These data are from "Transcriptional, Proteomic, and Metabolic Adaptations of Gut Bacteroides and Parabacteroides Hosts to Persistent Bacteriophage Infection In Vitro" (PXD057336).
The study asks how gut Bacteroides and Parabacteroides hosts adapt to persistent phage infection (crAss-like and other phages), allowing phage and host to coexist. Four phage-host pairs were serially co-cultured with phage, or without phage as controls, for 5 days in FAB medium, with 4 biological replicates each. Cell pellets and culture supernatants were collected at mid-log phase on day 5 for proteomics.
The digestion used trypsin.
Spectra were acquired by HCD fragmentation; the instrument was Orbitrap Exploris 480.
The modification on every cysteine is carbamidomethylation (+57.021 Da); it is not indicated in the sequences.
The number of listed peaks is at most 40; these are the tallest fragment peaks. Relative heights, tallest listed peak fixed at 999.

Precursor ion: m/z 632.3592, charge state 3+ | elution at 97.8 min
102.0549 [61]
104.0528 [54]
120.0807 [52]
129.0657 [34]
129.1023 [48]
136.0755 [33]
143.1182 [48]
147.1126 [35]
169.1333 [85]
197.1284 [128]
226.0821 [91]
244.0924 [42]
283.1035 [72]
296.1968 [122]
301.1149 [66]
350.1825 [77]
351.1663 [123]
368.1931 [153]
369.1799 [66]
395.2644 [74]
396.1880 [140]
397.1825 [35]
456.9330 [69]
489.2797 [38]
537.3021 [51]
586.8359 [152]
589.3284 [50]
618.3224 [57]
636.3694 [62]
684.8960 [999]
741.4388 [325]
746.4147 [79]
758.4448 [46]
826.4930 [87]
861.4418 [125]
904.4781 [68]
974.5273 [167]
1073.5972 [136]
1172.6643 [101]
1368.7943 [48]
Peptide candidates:
- ENGLLPVVVIDKELSNR 99%
Precursor error: +1.8 ppm; Intensity explained: 77%; Backbone bonds with an ion: 12 of 16; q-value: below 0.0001; Order taken from the database: E1-N2, L14-R17
Assigned peaks: 102.0549 -> a1 | 169.1333 -> int PV-28 | 197.1284 -> int PV | 226.0821 -> b2-18 | 244.0924 -> b2 | 283.1035 -> b3-18 | 296.1968 -> int PVV | 301.1149 -> b3 | 395.2644 -> int PVVV | 396.1880 -> b4-18 | 489.2797 -> y4 | 537.3021 -> y9^2 | 586.8359 -> y10^2 | 618.3224 -> y5 | 636.3694 -> y11^2 | 684.8960 -> y12^2 | 741.4388 -> y13^2 | 746.4147 -> y6 | 826.4930 -> y15^2 | 861.4418 -> y7 | 974.5273 -> y8 | 1073.5972 -> y9 | 1172.6643 -> y10 | 1368.7943 -> y12